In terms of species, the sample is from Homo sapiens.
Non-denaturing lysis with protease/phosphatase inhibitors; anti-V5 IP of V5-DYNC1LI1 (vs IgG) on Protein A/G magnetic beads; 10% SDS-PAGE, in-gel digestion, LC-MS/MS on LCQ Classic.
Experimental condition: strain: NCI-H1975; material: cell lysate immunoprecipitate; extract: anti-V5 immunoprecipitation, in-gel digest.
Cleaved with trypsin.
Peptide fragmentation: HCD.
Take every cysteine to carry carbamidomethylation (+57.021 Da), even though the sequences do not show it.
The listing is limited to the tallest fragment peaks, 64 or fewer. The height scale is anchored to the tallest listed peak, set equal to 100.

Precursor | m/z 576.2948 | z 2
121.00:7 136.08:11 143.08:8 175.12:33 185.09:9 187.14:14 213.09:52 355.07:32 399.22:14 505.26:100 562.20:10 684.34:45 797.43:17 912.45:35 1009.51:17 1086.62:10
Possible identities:
* AAPDLGSHLDR	0.99
Modifications: none
Chemical formula: C48H78N16O17
Monoisotopic mass: 1150.5731 Da
Precursor error: +1.7 ppm
Bond coverage: 5 of 10
Protein match: Protein Shroom3 (SHROOM3, Q8TF72)
Location: 708-718
Species: Homo sapiens
Observed mass: 1150.575 Da
Stretches of unproven order: G6-D10
Fragment annotation:
175.12: y(1) +R
684.34: y(6)
797.43: y(7) +L
399.22: y(7)^2
912.45: y(8) +D
1009.51: y(9) +P
505.26: y(9)^2
143.08: b(2) +AA
185.09: internal PD-CO
213.09: internal PD